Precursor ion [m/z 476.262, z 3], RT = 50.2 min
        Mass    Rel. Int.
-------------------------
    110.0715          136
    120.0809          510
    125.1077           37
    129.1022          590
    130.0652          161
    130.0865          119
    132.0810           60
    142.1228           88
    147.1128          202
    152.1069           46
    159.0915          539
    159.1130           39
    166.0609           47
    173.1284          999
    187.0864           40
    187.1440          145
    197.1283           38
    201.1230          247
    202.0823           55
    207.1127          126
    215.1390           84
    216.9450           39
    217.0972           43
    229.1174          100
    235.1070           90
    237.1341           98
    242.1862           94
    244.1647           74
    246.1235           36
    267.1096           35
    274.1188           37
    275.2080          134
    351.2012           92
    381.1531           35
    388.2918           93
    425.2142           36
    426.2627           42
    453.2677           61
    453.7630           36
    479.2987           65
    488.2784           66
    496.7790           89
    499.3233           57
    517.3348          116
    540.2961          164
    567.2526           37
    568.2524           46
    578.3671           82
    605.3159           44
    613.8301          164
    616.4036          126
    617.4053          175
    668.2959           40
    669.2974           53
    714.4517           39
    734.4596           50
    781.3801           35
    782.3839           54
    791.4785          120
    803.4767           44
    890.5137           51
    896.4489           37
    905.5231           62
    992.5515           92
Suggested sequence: SLFSSNGGVVKGFK - 99%
Mods: none
Monoisotopic mass: 1425.7616 Da
Explained intensity: 55%
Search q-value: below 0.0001
From protein: Polypyrimidine tract-binding protein 1 (Ptbp1, P17225)
Taxon: Mus musculus
Neutral mass: 1425.764 Da
Annotated peaks: F immonium (120.08) | y1-H2O (129.10) | y1-NH3 (130.09) | y1 (147.11) | a2 (173.13) | b2 (201.12) | internal-SN (202.08) | internal-FS-CO (207.11) | internal-FS-H2O (217.10) | internal-FS (235.11) | y3 (351.20) | y9^2 (453.27) | y4 (479.30) | y10^2 (496.78) | y11^2 (540.30) | y5 (578.37) | y12-NH3^2 (605.32) | y12^2 (613.83) | y7 (734.46) | y8 (791.48) | y9 (905.52) | y10 (992.55)
Probably co-isolated: LTSVHENLNSWVELKK, charge 4, m/z 475.01; its peaks: b2 (215.14) | y2 (275.21) | y3 (388.29) | y4 (517.33) | y5 (616.40) | b7 (781.38)

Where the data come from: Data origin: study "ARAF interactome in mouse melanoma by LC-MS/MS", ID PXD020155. Material from Mus musculus was analysed. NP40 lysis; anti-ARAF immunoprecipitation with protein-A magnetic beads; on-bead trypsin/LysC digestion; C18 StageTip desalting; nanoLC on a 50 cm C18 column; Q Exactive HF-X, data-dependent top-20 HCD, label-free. Recorded for this sample: strain: NRAS-mutated mouse melanoma cells; material: cultured melanoma cells; medium: HAM F-12 with 10% fetal bovine serum; extract: anti-ARAF immunoprecipitation, on-bead tryptic digest. enzyme=trypsin. Acquisition details: instrument Q Exactive HF-X, fragmentation HCD.